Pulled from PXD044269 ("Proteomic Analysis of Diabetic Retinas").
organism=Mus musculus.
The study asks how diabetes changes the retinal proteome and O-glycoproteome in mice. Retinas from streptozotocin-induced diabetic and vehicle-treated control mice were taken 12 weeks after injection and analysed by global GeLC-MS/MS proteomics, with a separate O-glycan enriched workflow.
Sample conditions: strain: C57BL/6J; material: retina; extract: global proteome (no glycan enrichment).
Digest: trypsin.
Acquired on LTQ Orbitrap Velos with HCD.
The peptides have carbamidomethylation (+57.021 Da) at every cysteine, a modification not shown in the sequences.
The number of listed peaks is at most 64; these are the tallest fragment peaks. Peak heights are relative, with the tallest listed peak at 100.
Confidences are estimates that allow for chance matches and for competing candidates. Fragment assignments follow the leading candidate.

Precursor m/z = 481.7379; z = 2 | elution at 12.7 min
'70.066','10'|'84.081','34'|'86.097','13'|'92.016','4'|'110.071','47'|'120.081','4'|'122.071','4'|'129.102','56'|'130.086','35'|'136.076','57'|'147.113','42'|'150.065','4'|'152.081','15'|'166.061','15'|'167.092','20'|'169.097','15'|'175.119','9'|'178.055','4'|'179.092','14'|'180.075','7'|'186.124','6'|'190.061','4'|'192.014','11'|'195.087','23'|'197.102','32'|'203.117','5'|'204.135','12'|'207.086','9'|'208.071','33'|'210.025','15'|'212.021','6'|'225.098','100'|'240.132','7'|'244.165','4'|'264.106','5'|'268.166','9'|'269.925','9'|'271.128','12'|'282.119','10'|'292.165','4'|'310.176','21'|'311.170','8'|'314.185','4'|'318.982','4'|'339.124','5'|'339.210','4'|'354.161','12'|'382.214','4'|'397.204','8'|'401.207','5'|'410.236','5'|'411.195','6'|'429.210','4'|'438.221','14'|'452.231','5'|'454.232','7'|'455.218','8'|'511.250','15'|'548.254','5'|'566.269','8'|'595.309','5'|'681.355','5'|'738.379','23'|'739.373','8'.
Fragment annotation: immonium K-NH3 84.08, immonium L/I 86.10, immonium H 110.07, y1-H2O 129.10, y1-NH3 130.09, immonium Y 136.08, y1 147.11, HG-CO internal 167.09, HG internal 195.09, a2 197.10, b2-H2O 207.09, b2 225.10, b3-H2O 264.11, b3 282.12, y2-H2O 292.17, y2 310.18, y3 397.20, y9++ 438.22, y4 454.23, y5 511.25, b7-H2O 548.25, b7 566.27, y7 681.36, y8 738.38
Best match: SHGGLGGSYK
Certainty: 0.99
Modifications: none; Molecular formula: C41H63N13O14; Calculated monoisotopic mass: 961.4617 Da; Error: -0.5 ppm; Bonds covered: 8 of 9; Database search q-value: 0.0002; Species: Mus musculus; Precursor neutral mass: 961.461 Da